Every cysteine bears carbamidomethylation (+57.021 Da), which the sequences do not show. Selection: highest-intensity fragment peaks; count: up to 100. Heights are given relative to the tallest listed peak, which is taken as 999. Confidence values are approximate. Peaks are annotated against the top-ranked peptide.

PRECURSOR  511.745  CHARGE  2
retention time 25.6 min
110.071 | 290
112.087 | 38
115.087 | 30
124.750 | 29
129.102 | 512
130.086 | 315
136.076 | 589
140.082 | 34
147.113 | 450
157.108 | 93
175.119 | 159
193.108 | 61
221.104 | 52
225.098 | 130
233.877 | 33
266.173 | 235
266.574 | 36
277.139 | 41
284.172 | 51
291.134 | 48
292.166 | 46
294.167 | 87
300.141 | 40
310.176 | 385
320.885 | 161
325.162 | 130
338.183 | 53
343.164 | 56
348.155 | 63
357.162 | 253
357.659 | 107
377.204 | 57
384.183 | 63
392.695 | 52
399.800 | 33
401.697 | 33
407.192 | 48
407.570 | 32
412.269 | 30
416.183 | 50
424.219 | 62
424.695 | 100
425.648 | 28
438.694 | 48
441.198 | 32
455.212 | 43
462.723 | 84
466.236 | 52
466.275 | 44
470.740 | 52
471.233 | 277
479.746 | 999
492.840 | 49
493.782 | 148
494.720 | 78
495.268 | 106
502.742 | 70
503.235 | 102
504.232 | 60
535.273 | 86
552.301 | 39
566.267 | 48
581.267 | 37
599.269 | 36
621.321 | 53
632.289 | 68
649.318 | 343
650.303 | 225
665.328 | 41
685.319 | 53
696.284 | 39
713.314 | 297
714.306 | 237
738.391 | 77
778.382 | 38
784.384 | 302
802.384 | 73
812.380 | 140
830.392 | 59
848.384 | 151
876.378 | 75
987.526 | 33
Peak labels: y(1) 147.11; y(2) 310.18; y(3) 424.22; b(2) 294.17; b(3) 441.20; b(5) 599.27; b(5)^2 300.14; b(6) 713.31; b(6)^2 357.16; b(7) 876.38; b(7)^2 438.69; y(1)-H2O 129.10; y(1)-NH3 130.09; y(2)-H2O 292.17; y(3)-NH3 407.19; y(6)-CH4SO 665.33; y(7)-CH4SO 802.38; b(2)-NH3 277.14; b(3)-CH4SO 377.20; b(5)-CH4SO 535.27; b(5)-H2O 581.27; b(5)-H2O^2 291.13; b(6)-CH4SO 649.32; b(6)-NH3 696.28; b(6)-H2O^2 348.16; b(7)-CH4SO 812.38; a(2) 266.17; a(6) 685.32; a(7) 848.38; precursor-CH4SO^2 479.75; precursor-H2O^2 502.74; precursor-NH3^2 503.24; imm. H 110.07; imm. R-NH3 112.09; imm. Y 136.08
Peptide: RHM[Oxidation]GTNYK
Conf.: near certain
PTMs: oxidation on M3; Molecular formula: C42H67N15O13S; Calculated monoisotopic mass: 1021.4763 Da; Share of listed intensity explained: 62%; Bonds covered: 5 of 7; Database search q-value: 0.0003; Species: Dehalobacter restrictus; Stretches of unproven order: R1-H2, G4-T5

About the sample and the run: The sample is from Dehalobacter restrictus. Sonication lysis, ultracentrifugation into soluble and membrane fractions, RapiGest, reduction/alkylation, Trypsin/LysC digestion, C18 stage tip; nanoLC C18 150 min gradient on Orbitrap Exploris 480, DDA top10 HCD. Proteins were cut into peptides with trypsin. The spectra come from Orbitrap Exploris 480, and fragmentation was by HCD.